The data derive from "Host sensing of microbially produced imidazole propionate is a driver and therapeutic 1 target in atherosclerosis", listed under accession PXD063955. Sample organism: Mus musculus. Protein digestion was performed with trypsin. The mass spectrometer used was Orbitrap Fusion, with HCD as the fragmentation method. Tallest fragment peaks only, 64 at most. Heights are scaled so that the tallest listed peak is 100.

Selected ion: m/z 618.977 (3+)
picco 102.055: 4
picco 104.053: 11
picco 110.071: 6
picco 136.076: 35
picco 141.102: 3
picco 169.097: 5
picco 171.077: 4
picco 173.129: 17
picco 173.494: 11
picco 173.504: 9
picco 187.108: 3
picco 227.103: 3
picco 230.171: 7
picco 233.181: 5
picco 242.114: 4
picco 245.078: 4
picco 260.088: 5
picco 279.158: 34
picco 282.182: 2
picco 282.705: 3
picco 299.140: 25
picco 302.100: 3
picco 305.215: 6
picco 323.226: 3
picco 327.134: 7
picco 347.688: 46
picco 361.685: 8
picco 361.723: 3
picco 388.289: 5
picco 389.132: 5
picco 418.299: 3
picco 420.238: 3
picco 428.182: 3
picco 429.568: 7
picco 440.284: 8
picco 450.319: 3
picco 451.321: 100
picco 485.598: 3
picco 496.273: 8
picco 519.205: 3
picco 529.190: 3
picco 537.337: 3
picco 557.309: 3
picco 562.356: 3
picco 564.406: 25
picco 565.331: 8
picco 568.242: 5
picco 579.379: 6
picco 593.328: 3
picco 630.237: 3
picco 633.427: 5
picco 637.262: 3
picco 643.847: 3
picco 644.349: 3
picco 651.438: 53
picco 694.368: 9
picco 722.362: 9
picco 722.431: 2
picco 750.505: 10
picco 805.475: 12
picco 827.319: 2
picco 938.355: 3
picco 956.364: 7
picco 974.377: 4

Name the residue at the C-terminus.
K, lysine.

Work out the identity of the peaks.
451.321 y1; 564.406 y2; 282.705 y2^2; 651.438 y3; 750.505 y4; 327.134 b2; 428.182 b3; 974.377 b9; 633.427 y3-H2O; 568.242 b5-H2O; 827.319 b8-H2O; 956.364 b9-H2O; 299.140 a2; 169.097 internal VS-H2O; 187.108 internal VS; 245.078 internal DE; 260.088 internal SGD; 302.100 internal GDE; 389.132 internal SGDE; 102.055 E immonium; 104.053 M immonium; 136.076 Y immonium; 305.215 cleaved tag

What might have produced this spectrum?
YYTSASGDEMVSLK[TMTpro]
Certainty: near certain

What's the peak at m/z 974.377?
The m/z 974.377 peak is b9, meaning the first 9 residues (YYTSASGDE), charge 1+.